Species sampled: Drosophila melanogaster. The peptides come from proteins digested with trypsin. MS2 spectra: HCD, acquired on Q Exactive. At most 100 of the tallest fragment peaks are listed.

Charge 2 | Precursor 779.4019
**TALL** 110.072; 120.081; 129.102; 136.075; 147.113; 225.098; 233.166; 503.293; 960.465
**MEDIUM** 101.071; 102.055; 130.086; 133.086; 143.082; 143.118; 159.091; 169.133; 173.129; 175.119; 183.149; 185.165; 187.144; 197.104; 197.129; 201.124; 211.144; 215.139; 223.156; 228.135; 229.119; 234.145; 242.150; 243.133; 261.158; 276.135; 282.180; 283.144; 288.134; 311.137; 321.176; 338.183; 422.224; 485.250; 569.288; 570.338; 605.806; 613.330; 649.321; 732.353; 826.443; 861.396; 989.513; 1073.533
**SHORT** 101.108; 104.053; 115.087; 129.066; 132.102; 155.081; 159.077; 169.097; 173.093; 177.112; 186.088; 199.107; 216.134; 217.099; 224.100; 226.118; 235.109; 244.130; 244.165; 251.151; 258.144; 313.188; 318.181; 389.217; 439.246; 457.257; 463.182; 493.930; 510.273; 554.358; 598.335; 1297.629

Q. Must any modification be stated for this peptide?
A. No modifications to list.

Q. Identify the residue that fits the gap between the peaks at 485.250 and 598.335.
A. Gap: 113.085 | Match: leucine or isoleucine (L/I) | Residue mass: 113.084

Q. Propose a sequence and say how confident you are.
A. FLSHIVEYFTSSK, 0.99

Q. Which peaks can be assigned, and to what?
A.
101.11 → imm. K
102.06 → imm. E
110.07 → imm. H
120.08 → imm. F
129.10 → y1-H2O
130.09 → y1-NH3
136.08 → imm. Y
147.11 → y1
173.13 → internal LS-CO
197.10 → internal SH-CO
201.12 → internal LS
216.13 → y2-H2O
223.16 → internal HI-CO
225.10 → internal SH
229.12 → internal VE
233.17 → a2
234.15 → y2
251.15 → internal HI
261.16 → b2
283.14 → internal YF-CO
311.14 → internal YF
321.18 → y3
338.18 → internal LSH
422.22 → y4
457.26 → a4
485.25 → b4
569.29 → y5
570.34 → a5
598.34 → b5
605.81 → y10++
649.32 → y11++
732.35 → y6
826.44 → b7
861.40 → y7
960.47 → y8
989.51 → b8
1073.53 → y9
1297.63 → y11

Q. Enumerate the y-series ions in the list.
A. y1, y2, y3, y4, y5, y6, y7, y8, y9, y10 and y11.

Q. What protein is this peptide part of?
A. Translocation protein SEC62 (Trp1, Q9VL49), residues 60 to 72.

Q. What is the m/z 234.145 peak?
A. The peak at m/z 234.145 is the ion y2, which here means the last 2 residues (SK), charge 1+.

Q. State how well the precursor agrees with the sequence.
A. The calculated value is m/z 779.4010, and the resulting error is +1.1 ppm.